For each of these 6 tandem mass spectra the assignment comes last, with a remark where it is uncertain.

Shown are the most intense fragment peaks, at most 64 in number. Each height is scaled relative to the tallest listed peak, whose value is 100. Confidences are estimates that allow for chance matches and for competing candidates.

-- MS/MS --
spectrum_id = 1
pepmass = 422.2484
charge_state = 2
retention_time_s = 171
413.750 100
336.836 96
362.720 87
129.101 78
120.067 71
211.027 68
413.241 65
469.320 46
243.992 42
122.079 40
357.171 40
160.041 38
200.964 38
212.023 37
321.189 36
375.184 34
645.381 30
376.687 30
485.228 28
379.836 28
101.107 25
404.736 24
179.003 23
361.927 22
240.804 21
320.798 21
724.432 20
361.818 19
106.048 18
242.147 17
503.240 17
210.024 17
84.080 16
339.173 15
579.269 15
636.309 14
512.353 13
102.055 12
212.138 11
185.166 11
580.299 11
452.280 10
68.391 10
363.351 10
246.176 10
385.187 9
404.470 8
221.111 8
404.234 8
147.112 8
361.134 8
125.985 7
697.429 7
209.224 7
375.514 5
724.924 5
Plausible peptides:
- KVLQPGTT (0.90)
Calculated mass: 842.4862 Da
Explained intensity: 32%
Bond coverage: 4 of 7
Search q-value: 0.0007
Precursor neutral mass: 842.482 Da
Assignments:
84.08 → immonium K-NH3
101.11 → a(1)
102.06 → y(1)-H2O
120.07 → y(1)
221.11 → y(2)
357.17 → y(4)-H2O
362.72 → b(7)^2
375.18 → y(4)
413.24 → precursor-H2O^2
452.28 → b(4)-NH3
469.32 → b(4)
485.23 → y(5)-H2O
503.24 → y(5)
724.43 → b(7)

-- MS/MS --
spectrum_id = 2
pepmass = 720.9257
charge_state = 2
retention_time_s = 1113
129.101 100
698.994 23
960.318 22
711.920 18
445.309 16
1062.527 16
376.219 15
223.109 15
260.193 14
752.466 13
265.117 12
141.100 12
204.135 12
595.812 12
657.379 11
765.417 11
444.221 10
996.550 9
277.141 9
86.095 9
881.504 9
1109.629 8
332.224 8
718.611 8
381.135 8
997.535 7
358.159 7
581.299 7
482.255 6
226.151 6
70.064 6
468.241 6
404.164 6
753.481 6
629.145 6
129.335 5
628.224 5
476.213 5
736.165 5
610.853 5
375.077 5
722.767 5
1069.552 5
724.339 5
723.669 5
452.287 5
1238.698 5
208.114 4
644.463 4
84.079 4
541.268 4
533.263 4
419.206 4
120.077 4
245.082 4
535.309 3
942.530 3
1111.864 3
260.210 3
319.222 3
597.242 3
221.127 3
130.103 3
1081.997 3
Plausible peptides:
- RLQQLIEDLKGK (0.90)
Calculated mass: 1439.8460 Da
Explained intensity: 37%
Bond coverage: 5 of 11
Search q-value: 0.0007
Precursor neutral mass: 1439.837 Da
Assignments:
84.08 → immonium K-NH3
86.10 → immonium L/I
129.10 → y(1)-H2O
130.10 → y(1)-H2O+i
204.14 → y(2)
332.22 → y(3)
445.31 → y(4)
610.85 → b(10)-NH3^2
711.92 → precursor-H2O^2
752.47 → b(6)
881.50 → b(7)
996.55 → b(8)
1109.63 → b(9)

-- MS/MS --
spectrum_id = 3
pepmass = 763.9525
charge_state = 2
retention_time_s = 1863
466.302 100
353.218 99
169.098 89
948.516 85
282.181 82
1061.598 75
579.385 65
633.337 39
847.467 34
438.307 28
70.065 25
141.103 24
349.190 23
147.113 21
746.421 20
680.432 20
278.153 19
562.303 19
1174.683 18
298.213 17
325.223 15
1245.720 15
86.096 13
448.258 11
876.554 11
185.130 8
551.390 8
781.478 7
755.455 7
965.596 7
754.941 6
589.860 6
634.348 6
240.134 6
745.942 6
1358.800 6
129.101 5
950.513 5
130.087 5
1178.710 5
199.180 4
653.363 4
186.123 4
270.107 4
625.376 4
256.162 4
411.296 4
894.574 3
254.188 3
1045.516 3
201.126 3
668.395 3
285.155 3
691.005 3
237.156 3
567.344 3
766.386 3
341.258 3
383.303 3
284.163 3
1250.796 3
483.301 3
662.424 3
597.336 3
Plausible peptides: no reliable match
Precursor neutral mass: 1525.890 Da

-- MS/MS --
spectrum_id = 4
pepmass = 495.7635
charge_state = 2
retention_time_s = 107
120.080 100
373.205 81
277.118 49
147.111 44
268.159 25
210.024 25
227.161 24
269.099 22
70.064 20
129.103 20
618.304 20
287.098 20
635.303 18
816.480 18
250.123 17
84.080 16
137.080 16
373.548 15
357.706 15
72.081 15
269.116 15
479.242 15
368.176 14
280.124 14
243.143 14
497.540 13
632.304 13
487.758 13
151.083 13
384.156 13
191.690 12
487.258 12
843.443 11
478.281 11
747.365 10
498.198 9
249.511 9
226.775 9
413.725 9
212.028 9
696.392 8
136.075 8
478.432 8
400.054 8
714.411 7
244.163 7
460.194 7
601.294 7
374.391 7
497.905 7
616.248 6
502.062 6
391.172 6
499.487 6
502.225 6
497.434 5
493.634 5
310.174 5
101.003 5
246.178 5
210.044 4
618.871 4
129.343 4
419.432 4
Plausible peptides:
- FELDIEPK (0.25)
Precursor neutral mass: 989.512 Da
Assignments:
70.06 → immonium P
84.08 → immonium K-NH3
120.08 → immonium F
129.10 → y(1)-H2O
147.11 → y(1)
244.16 → y(2)
277.12 → b(2)
357.71 → y(6)^2
373.21 → y(3)
618.30 → b(5)
696.39 → y(6)-H2O
714.41 → y(6)
747.37 → b(6)
843.44 → y(7)

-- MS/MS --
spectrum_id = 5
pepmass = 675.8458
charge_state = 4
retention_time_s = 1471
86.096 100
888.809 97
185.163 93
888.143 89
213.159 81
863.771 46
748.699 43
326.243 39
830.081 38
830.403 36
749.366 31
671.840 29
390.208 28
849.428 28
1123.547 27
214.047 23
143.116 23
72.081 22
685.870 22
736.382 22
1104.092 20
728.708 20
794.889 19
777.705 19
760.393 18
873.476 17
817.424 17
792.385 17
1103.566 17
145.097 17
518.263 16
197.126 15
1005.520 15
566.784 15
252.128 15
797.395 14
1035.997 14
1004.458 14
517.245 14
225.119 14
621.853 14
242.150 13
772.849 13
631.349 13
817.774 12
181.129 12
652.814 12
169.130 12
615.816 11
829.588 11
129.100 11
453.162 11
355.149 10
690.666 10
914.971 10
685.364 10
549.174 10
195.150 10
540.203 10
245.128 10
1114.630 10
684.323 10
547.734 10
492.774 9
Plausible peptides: unknown
Precursor neutral mass: 2699.354 Da

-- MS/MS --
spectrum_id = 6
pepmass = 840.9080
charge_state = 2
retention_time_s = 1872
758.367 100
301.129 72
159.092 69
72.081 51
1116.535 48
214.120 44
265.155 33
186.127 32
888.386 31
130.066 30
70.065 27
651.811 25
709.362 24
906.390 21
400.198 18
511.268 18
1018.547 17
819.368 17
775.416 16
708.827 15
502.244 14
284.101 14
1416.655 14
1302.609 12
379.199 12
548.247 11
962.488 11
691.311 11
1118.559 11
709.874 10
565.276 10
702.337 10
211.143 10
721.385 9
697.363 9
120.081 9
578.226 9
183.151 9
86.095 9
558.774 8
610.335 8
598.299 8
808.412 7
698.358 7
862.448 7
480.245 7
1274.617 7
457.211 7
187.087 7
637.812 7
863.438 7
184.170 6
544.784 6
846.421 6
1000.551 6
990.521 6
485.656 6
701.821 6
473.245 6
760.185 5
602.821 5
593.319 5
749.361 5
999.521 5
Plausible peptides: unidentified
Precursor neutral mass: 1679.801 Da

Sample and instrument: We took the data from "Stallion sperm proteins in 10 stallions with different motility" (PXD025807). Organism of origin: Equus caballus. Enzymatic digestion was performed using trypsin. Fragmentation was done with CID.